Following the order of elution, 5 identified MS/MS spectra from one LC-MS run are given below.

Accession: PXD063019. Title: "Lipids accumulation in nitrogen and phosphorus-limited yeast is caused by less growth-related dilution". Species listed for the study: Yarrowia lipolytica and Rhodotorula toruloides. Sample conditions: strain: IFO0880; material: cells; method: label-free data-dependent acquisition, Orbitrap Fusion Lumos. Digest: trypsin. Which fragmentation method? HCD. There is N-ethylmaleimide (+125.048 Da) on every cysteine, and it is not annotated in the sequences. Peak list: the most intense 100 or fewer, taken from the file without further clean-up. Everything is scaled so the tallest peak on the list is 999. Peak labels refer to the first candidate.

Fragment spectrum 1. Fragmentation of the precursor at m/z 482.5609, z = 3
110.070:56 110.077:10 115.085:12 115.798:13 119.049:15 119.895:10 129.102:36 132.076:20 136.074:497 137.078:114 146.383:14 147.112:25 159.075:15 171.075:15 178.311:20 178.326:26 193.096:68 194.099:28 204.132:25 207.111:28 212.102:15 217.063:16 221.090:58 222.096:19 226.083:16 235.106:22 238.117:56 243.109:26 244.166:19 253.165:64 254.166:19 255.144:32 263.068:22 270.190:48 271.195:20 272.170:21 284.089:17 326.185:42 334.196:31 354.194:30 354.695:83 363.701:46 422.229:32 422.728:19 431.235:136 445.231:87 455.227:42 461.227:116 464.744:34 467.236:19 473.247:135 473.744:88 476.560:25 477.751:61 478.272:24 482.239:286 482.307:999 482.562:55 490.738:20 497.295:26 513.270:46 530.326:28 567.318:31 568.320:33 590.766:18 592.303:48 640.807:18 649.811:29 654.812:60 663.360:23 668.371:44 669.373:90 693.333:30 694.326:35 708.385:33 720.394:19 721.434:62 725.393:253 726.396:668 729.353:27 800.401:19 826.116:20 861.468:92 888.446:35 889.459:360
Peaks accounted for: y_1+ (147.112); y_2+ (204.132); y_6+ (530.326); y_7++ (334.196); y_10++ (477.751); y_11++ (513.270); y_13++ (592.303); y_14++ (649.811); b_2+ (263.068); y_1-H2O+ (129.102); y_14-H2O++ (640.807); precursor-CH4SO+++ (461.227); precursor+++ (482.562); immonium H (110.070)
Assignment: M[Oxidation]DGTATGEHGVGIGK
Conf.: 0.90
Other possibilities: -
Calculated monoisotopic mass: 1444.6616 Da; Precursor mass error: -0.5 ppm; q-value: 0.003; Stretches of unproven order: G3-T4, T6-E8, G10-I13

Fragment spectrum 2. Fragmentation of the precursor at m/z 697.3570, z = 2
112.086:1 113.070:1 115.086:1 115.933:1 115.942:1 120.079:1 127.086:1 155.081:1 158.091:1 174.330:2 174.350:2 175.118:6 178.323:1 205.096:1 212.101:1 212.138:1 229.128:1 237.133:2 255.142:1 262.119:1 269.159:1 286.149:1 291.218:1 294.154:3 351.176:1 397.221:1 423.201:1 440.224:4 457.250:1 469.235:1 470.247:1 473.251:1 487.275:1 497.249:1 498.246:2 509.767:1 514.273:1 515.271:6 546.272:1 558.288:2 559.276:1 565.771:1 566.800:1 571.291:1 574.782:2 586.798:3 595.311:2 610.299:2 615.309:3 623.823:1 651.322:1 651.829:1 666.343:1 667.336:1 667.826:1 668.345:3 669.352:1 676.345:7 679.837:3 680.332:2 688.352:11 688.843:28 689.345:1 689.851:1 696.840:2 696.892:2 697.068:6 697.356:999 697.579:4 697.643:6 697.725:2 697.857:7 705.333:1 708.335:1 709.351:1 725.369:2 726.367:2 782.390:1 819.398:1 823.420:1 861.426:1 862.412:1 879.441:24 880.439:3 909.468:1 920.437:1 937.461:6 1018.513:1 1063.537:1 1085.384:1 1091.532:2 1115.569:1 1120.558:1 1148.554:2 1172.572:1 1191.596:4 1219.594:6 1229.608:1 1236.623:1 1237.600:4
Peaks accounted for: y_1+ (175.118); y_5+ (457.250); y_6+ (514.273); y_7+ (571.291); y_8+ (668.345); y_9+ (725.369); y_10+ (782.390); y_11+ (879.441); y_11++ (440.224); y_13++ (566.800); y_14++ (595.311); y_15++ (623.823); b_2+ (205.096); b_3+ (262.119); b_5+ (515.271); b_8+ (726.367); b_9+ (823.420); b_11+ (937.461); b_11++ (469.235); b_13+ (1091.532); b_13++ (546.272); b_14+ (1148.554); b_14++ (574.782); b_15+ (1219.594); b_15++ (610.299); y_1-NH3+ (158.091); y_2-NH3+ (229.128); y_3-NH3+ (286.149); y_6-NH3+ (497.249); y_8-NH3+ (651.322); y_9-NH3+ (708.335); y_11-NH3+ (862.412); y_12-NH3+ (1018.513); y_12-NH3++ (509.767); y_13-NH3+ (1115.569); y_13-NH3++ (558.288); y_14-NH3++ (586.798); y_15-NH3+ (1229.608); y_15-NH3++ (615.309); b_5-NH3+ (498.246); b_11-NH3+ (920.437); b_14-H2O++ (565.771); a_5+ (487.275); a_11+ (909.468); a_13+ (1063.537); a_14+ (1120.558); a_15+ (1191.596); precursor-H2O++ (688.352); precursor-NH3++ (688.843); precursor++ (697.356); int. GP-CO (127.086); int. GP (155.081); int. GGP (212.101); int. PGGPGG (423.201); immonium R-NH3 (112.086); immonium F (120.079); y_8+ iso1 (669.352); precursor-NH3++ iso1 (689.345); precursor-NH3++ iso2 (689.851); y_11+ iso1 (880.439)
Assignment: FGGPRPGGPGGPGGAR
Conf.: 0.99
Other possibilities: -
Calculated monoisotopic mass: 1392.7011 Da; Precursor mass error: -1.2 ppm; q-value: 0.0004; Stretches of unproven order: P4-R5, P12-G13

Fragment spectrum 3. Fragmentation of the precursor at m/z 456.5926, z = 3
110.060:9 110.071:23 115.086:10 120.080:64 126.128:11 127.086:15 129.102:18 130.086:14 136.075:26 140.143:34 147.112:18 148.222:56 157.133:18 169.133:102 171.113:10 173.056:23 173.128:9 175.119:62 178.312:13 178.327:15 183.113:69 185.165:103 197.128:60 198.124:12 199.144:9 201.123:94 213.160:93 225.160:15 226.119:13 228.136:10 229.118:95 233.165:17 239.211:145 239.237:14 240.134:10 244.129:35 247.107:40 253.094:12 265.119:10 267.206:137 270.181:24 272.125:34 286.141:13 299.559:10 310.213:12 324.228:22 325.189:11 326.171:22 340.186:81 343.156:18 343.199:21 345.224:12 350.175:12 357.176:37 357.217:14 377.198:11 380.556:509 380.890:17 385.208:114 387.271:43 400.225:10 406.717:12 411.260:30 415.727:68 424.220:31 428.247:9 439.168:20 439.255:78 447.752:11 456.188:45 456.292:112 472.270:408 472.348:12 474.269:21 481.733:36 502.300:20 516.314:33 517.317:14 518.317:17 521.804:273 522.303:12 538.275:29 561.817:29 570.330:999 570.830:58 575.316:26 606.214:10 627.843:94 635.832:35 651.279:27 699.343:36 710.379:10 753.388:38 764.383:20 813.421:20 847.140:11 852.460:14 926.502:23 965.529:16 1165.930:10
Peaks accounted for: y_1+ (175.119); y_3+ (387.271); y_4+ (502.300); y_7++ (415.727); y_8++ (472.270); y_9++ (521.804); y_10++ (570.330); y_10+++ (380.556); y_11++ (627.843); b_2+ (229.118); b_3+ (326.171); y_7-NH3+ (813.421); y_8-NH3+ (926.502); y_10-NH3++ (561.817); a_2+ (201.123); int. PV-CO (169.133); int. IG (171.113); int. VI-CO (185.165); int. PV (197.128); int. VI (213.160); int. VIG (270.181); int. PVI (310.213); y_10+++ iso1 (380.890); y_9++ iso1 (522.303); y_10++ iso1 (570.830)
Assignment: LDPVIGRDDVIR
Conf.: 0.99
Other possibilities: -
Calculated monoisotopic mass: 1366.7569 Da; Precursor mass error: -0.7 ppm; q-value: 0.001; Stretches of unproven order: G6-D8, V10-I11

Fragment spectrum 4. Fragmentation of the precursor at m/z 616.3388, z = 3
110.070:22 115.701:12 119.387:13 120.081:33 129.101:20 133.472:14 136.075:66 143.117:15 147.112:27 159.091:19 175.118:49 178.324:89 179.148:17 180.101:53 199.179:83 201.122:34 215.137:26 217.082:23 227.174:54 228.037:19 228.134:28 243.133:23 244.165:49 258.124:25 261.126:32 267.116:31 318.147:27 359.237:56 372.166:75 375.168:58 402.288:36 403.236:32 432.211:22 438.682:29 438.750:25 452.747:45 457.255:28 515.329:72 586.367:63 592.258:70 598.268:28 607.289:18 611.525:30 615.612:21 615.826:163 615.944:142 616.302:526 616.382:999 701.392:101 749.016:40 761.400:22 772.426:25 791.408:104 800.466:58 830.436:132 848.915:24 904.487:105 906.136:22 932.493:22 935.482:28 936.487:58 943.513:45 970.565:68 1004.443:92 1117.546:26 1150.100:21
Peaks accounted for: y_1+ (175.118); y_3+ (359.237); y_5+ (515.329); y_6+ (586.367); y_7+ (701.392); y_8+ (830.436); y_9+ (943.513); b_2+ (201.122); b_7+ (791.408); b_8+ (904.487); b_8++ (452.747); int. AGV (228.134); immonium Y (136.075)
Assignment: ISRDYGVLLEDAGVALR
Conf.: 0.99
Other possibilities: -
Calculated monoisotopic mass: 1845.9949 Da; Precursor mass error: -0.2 ppm; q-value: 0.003; Stretches of unproven order: I1-S2, R3-V7, G13-V14, A15-L16

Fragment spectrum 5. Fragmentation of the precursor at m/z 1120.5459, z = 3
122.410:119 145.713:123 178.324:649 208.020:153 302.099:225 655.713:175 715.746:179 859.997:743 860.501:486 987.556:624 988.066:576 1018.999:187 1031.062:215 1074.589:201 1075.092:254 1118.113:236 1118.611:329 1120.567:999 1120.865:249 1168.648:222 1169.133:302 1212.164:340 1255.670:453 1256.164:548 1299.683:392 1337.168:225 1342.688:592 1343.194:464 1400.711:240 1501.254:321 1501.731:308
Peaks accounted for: y_15++ (859.997); y_18++ (987.556); y_19++ (1031.062); y_20++ (1074.589); y_21++ (1118.113); y_22++ (1168.648); y_23++ (1212.164); y_24++ (1255.670); y_26++ (1342.688); y_29++ (1501.254); y_15++ iso1 (860.501); y_18++ iso1 (988.066); y_20++ iso1 (1075.092); y_21++ iso1 (1118.611); y_24++ iso1 (1256.164); y_26++ iso1 (1343.194)
Assignment: TEQSDDSSSSTSSSPASPPRLPPTSLFVPLER
Conf.: 0.90
Other possibilities: -
Calculated monoisotopic mass: 3358.6165 Da; Precursor mass error: -0.2 ppm; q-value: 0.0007; Stretches of unproven order: T1-Q3, S4-D6, P15-S17, P18-R32